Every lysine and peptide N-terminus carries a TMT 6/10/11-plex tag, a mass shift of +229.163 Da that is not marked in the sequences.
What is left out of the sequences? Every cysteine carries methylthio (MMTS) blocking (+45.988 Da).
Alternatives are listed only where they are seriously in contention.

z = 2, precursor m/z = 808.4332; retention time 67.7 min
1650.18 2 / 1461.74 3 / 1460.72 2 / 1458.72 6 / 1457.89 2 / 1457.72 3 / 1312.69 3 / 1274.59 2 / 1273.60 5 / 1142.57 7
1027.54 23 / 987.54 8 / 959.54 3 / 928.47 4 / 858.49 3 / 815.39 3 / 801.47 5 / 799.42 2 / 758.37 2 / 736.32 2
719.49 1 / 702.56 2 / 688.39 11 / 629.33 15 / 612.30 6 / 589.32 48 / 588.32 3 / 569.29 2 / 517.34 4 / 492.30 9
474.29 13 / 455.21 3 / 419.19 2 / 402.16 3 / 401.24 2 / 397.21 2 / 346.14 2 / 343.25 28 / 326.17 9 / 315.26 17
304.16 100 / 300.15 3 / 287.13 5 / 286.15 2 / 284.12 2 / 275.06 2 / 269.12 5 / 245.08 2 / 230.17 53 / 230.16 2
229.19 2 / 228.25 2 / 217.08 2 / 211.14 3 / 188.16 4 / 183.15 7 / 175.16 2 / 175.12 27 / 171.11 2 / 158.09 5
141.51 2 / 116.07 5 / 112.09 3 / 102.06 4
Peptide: IMN[Deamidated]VIGEPIDER
Assignment confidence: 99%
Mods: deamidation on N3
Share of listed intensity explained: 87%
Bond coverage: 10 of 11
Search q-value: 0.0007
Residues whose order the peaks leave open: P8-I9
Assigned peaks:
ion	m/z
imm(E)	102.06
imm(R-17)	112.09
y1-17	158.09
int IG	171.11
y1	175.12
int PI-28	183.15
int PI	211.14
int DE-28	217.08
cleaved tag	230.17
int DE	245.08
int GEP	284.12
y2-18	286.15
y2-17	287.13
int IGE	300.15
y2	304.16
a1	315.26
int PID	326.17
b1	343.25
int MN[Deamidated]V	346.14
int IGEP	397.21
y3-17	402.16
y3	419.19
int EPID	455.21
b2	474.29
b3	589.32
y5-17	612.30
y5	629.33
b4	688.39
y6	758.37
precursor-18^2	799.42
b5	801.47
y7	815.39
b6	858.49
y8	928.47
a7	959.54
b7	987.54
y9	1027.54
y10	1142.57
y11	1273.60
b10	1312.69

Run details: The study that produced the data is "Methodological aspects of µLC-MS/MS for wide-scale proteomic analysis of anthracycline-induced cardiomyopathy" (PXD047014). The material is from Oryctolagus cuniculus. Experimental condition: strain: New Zealand White; material: left ventricular myocardium; tmt channels: daunorubicin-treated and saline control, 3 animals each. Protease: trypsin. Instrument = Q Exactive; fragmentation = HCD.